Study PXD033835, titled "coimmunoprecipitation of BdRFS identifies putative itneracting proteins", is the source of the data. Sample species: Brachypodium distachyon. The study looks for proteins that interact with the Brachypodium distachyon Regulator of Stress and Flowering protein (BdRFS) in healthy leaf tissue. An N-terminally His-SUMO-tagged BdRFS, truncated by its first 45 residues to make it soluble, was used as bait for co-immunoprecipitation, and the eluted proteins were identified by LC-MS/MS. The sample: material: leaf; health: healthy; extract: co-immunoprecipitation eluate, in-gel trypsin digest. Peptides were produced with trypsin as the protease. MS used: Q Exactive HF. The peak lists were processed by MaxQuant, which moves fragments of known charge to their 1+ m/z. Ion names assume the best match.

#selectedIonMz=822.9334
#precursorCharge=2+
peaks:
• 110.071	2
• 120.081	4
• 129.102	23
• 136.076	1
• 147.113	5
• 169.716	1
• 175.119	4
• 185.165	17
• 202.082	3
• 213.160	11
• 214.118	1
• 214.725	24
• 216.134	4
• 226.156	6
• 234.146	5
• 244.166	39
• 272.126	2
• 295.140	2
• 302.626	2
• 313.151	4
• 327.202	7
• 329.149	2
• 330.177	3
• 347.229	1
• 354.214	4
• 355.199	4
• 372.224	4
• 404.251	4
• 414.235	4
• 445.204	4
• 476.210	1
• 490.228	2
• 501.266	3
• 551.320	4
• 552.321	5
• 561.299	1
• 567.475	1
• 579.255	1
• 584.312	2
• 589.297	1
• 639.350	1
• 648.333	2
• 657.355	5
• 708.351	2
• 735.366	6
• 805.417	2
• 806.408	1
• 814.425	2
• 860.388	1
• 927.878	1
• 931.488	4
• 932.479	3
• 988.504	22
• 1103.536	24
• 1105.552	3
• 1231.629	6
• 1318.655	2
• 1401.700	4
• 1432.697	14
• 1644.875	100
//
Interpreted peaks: 147.11 is y1, 244.17 is y2, 372.22 is y3, 501.27 is y4, 648.33 is y5, 735.37 is y6, 931.49 is y8, 988.50 is y9, 1103.54 is y10, 1231.63 is y11, 1318.66 is y12, 1432.70 is y13, 213.16 is b2, 327.20 is b3, 414.24 is b4, 657.36 is b6, 1401.70 is b13, 129.10 is y1-18, 226.16 is y2-18, 354.21 is y3-18, 355.20 is y3-17, 639.35 is b6-18, 185.17 is a2, 814.43 is precursor-17^2+, 202.08 is int NS, 214.12 is int VN, 216.13 is int SK, 330.18 is int NSK, 445.20 is int NSKD, 120.08 is F immonium
Top candidate: LVNSKDGPVSFEQPK - 99%
PTMs: none | Chemical formula: C73H117N19O24 | Monoisotopic mass: 1643.8519 Da | Precursor mass error: +0.2 ppm | Explained intensity: 56% | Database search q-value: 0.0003 | Protein match: Ribulose bisphosphate carboxylase/oxygenase activase, chloroplastic (LOC100836073, I1IJ15) | Neutral mass: 1643.852 Da